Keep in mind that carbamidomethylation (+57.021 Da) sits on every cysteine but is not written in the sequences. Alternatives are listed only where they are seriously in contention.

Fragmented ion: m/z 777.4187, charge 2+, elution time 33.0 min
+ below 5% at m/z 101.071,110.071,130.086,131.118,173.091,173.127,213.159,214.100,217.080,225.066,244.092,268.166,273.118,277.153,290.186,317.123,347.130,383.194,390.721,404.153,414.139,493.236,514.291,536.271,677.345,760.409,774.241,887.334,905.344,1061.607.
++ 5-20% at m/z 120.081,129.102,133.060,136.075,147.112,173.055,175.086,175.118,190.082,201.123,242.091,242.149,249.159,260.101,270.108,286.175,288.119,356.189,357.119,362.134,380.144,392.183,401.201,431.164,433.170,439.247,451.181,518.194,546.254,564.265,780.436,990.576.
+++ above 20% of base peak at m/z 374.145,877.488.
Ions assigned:
| m/z | ion |
|---|---|
| 175.118 | y1 |
| 780.436 | y7 |
| 390.721 | y7++ |
| 877.488 | y8 |
| 439.247 | y8++ |
| 990.576 | y9 |
| 1061.607 | y10 |
| 277.153 | b2 |
| 392.183 | b3 |
| 564.265 | b5 |
| 677.345 | b6 |
| 546.254 | b5-H2O |
| 249.159 | a2 |
| 536.271 | a5 |
| 268.166 | internal TAL-H2O |
| 270.108 | internal DTA-H2O |
| 286.175 | internal TAL |
| 288.119 | internal DTA |
| 362.134 | internal YDT-H2O |
| 380.144 | internal YDT |
| 401.201 | internal DTAL |
| 451.181 | internal YDTA |
| 493.236 | internal PPPSN |
| 136.075 | Y immonium |
Rank 1: IYDTALPPPSNPIR (almost certain, 99%)
Modifications: none
Elemental formula: C71H112N18O21
Calculated mass: 1552.8249 Da
Cleavages seen: 7 of 13
Protein: Peroxisome biogenesis protein 7 (PEX7, Q9XF57)
Location: 87-100
Organism: Arabidopsis thaliana

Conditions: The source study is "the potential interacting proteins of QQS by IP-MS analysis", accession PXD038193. The sample is from Arabidopsis thaliana. Conditions of this sample: material: anthers; time: flower stage 12-15; genotype: QQS overexpression (35S:QQS-Flag); extract: anti-FLAG immunoprecipitation. Proteins were subjected to digestion with trypsin. Spectra were recorded on LTQ using HCD fragmentation.